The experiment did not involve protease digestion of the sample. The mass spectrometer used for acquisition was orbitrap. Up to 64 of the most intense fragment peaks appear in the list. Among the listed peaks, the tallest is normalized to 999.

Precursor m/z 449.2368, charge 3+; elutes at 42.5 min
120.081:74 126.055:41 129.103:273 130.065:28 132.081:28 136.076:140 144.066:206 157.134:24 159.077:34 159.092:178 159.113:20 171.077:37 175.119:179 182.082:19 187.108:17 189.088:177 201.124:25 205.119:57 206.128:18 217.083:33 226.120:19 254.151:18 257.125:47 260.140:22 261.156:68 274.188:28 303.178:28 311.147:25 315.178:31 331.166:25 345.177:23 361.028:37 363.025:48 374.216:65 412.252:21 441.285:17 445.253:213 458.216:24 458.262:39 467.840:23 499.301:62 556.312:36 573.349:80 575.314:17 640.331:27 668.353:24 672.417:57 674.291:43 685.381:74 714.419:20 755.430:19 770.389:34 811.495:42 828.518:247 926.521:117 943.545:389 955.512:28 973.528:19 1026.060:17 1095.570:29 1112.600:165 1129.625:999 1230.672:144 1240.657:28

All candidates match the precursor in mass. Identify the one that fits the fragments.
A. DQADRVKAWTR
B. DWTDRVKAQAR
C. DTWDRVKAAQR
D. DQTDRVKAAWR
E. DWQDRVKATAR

Choose C, DTWDRVKAAQR. Count of matched b and y ions: 2 for A, 9 for B, 12 for C, 2 for D and 2 for E.

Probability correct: 0.99
Fragment ions: 175.119 (y1+); 303.178 (y2+); 374.216 (y3+); 445.253 (y4+); 573.349 (y5+); 672.417 (y6+); 828.518 (y7+); 943.545 (y8+); 1129.625 (y9+); 1230.672 (y10+); 217.083 (b2+); 674.291 (b5+); 811.495 (y7-NH3+); 926.521 (y8-NH3+); 1112.600 (y9-NH3+); 189.088 (a2+); 458.216 (WDR internal); 499.301 (DRVK internal); 159.092 (W immonium)